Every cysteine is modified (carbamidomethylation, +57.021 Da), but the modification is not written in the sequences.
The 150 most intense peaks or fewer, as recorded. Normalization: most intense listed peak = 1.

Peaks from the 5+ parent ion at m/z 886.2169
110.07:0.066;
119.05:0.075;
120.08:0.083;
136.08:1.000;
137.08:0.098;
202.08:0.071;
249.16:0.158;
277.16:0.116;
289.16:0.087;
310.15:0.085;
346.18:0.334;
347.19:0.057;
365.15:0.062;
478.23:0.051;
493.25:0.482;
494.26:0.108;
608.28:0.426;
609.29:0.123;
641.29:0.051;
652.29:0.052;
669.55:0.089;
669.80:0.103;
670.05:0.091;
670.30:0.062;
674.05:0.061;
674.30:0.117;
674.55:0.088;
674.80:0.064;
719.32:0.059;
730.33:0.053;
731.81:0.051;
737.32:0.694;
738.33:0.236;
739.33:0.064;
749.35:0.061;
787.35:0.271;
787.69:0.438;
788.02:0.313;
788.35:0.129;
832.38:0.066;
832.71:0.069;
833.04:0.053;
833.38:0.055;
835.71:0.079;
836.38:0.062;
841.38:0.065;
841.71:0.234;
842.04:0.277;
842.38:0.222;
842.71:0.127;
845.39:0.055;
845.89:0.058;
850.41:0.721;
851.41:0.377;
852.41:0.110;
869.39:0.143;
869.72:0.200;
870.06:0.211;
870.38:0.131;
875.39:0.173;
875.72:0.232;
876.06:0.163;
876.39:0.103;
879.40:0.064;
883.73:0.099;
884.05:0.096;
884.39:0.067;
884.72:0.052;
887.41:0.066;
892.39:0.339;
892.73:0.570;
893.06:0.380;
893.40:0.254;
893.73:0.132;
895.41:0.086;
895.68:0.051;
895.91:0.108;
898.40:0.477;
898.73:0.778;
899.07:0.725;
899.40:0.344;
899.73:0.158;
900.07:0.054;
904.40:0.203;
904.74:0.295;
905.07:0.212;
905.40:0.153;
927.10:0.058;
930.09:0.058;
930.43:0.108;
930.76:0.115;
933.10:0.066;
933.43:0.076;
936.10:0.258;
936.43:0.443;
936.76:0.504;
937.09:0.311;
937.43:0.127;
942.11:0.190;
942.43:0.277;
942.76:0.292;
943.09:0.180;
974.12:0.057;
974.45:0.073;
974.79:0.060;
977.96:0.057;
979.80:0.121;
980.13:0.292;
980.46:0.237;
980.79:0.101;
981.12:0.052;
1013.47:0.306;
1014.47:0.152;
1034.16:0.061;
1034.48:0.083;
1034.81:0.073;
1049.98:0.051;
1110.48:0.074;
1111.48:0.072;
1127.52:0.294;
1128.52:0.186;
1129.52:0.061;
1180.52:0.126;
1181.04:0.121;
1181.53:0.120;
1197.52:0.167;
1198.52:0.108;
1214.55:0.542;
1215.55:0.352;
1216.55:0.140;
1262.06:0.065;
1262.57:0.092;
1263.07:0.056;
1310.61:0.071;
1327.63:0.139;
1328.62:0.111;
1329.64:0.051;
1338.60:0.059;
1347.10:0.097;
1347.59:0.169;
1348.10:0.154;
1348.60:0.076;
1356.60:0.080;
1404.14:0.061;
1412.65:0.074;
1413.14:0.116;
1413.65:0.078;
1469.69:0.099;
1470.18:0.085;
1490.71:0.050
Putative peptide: TAHDEYWHAHVDKVTYGSFDYTSLLYLSNYLEDFGGGR
ID confidence: 99%
Modified residues: none
Precursor mass error: +5.4 ppm
Protein: 2-oxoglutarate and iron-dependent oxygenase domain-containing protein 3 (OGFOD3, Q6PK18)
Position in protein: 221-258
Order taken from the database: T1-H3, D4-V11, K13-V14, Y16-D20, G36-R38
Identified fragments: 110.07 imm(H), 120.08 imm(F), 136.08 imm(Y), 137.08 imm(Y) M+1, 202.08 internal SN, 249.16 internal LY-CO, 277.16 internal LY, 289.16 y3, 310.15 b3, 346.18 y4, 347.19 y4 M+1, 365.15 internal SNY, 478.23 internal YLSN, 493.25 y5, 494.26 y5 M+1, 608.28 y6, 609.29 y6 M+1, 674.30 b11^2, 674.80 b11^2 M+1, 719.32 y7-H2O, 731.81 b12^2, 737.32 y7, 738.33 y7 M+1, 739.33 y7 M+2, 787.35 b20^3, 787.69 b20^3 M+1, 788.02 b20^3 M+2, 788.35 b20^3 M+3, 841.71 b21^3, 842.04 b21^3 M+1, 842.38 b21^3 M+2, 842.71 b21^3 M+3, 845.39 b14^2, 845.89 b14^2 M+1, 850.41 y8, 851.41 y8 M+1, 852.41 y8 M+2, 875.39 b22^3, 875.72 b22^3 M+1, 876.06 b22^3 M+2, 876.39 b22^3 M+3, 895.91 b15^2, 904.40 b23^3, 904.74 b23^3 M+1, 905.07 b23^3 M+2, 905.40 b23^3 M+3, 942.11 b24^3, 942.43 b24^3 M+1, 942.76 b24^3 M+2, 943.09 b24^3 M+3, 979.80 b25^3, 980.13 b25^3 M+1, 980.46 b25^3 M+2, 980.79 b25^3 M+3, 1013.47 y9, 1014.47 y9 M+1, 1034.16 b26^3, 1034.48 b26^3 M+1, 1034.81 b26^3 M+2, 1110.48 y10-NH3, 1111.48 y10-NH3 M+1, 1127.52 y10, 1128.52 y10 M+1, 1129.52 y10 M+2, 1180.52 b20^2, 1197.52 y11-NH3, 1198.52 y11-NH3 M+1, 1214.55 y11, 1215.55 y11 M+1, 1216.55 y11 M+2, 1262.06 b21^2, 1262.57 b21^2 M+1, 1263.07 b21^2 M+2, 1310.61 y12-NH3, 1327.63 y12, 1347.10 b23-H2O^2, 1347.59 b23-H2O^2 M+1, 1348.10 b23-H2O^2 M+2, 1348.60 b23-H2O^2 M+3, 1404.14 b24-NH3^2, 1412.65 b24^2, 1490.71 y13

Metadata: Sample origin: Homo sapiens. Enzyme used for proteolysis: trypsin. Fragmentation: HCD.